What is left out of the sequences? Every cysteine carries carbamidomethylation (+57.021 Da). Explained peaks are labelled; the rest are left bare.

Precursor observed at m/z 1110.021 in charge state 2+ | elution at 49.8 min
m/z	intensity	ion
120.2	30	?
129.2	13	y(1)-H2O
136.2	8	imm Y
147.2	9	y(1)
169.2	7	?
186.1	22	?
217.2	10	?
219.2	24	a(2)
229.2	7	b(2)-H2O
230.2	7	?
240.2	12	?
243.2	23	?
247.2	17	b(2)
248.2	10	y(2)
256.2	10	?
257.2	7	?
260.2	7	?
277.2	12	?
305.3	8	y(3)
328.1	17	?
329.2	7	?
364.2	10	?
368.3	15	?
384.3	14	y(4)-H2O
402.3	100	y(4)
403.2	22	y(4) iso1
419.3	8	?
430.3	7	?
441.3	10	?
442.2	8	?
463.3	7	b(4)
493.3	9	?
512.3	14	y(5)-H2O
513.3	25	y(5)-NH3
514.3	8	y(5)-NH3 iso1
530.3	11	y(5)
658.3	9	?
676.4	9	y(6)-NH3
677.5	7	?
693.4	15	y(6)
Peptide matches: {"FVTDFEQQTGMEIYQPGTK": 0.99}
Molecular formula: C99H147N23O33S
Cleavages seen: 8 of 18
Source protein: NAD-dependent dihydropyrimidine dehydrogenase subunit PreT (preT, Q8X645)
Protein's organism: Escherichia coli
Measured neutral mass: 2218.027 Da
Residues whose order the peaks leave open: F1-V2, T3-D4, F5-I13

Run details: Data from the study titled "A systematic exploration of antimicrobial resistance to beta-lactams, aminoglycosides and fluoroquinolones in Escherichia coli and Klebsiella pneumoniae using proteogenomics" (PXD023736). The origin of the sample is Escherichia coli. Conditions of this sample: material: cell pellet; medium: Mueller-Hinton II broth; time: overnight culture. Proteins were proteolysed with trypsin. Instrument: Orbitrap Fusion Lumos; fragmentation: HCD. MS2 resolution: low (0.5 m/z tolerance).